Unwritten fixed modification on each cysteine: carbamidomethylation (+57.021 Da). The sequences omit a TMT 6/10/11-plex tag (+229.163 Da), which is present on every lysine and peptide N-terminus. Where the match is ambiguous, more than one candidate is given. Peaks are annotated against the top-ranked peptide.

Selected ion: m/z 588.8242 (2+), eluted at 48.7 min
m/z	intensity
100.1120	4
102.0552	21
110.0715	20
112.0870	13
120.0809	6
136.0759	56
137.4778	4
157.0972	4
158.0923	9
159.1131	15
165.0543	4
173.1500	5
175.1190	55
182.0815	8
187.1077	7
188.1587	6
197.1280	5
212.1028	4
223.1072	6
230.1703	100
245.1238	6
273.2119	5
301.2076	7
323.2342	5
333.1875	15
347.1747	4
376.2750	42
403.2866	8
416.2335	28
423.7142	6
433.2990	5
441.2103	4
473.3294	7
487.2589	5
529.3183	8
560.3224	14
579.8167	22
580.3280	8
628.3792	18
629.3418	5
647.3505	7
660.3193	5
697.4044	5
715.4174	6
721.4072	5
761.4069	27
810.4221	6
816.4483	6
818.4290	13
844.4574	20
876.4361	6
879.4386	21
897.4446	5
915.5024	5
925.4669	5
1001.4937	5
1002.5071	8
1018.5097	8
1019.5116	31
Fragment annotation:
  175.1190 y1
  333.1875 y3
  761.4069 y7
  876.4361 y8
  301.2076 b1
  416.2335 b2
  529.3183 b3
  628.3792 b4
  715.4174 b5
  844.4574 b6
  915.5024 b7
  158.0923 y1-NH3
  245.1238 y2-NH3
  223.1072 y4-NH3 2+
  697.4044 b5-H2O
  273.2119 a1
  579.8167 precursor-H2O 2+
  102.0552 imm. E
  112.0870 imm. R-NH3
  230.1703 intact tag
Best hit: ADIVSEASR
Confidence: very strong
Alternative assignments: none
Modifications: only the fixed ones; Calculated mass: 1175.6349 Da; Mass error: -0.9 ppm; Cleavages seen: 8 of 8; Protein match: Oxysterol-binding protein-related protein 1 (Osbpl1a, Q91XL9); Species: Mus musculus; Precursor neutral mass: 1175.634 Da; Stretches of unproven order: none

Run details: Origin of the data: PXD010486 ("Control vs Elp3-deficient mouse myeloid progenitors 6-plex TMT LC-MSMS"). The sample material stems from Mus musculus. The sample: material: bone marrow myeloid progenitor cells (Lineage- Sca1- Kit+); genotypes mixed: control (Elp3 floxed) and Elp3-deficient (Elp3 floxed vav-iCre), 3 each. The digest was prepared with trypsin. Instrument used: Q Exactive.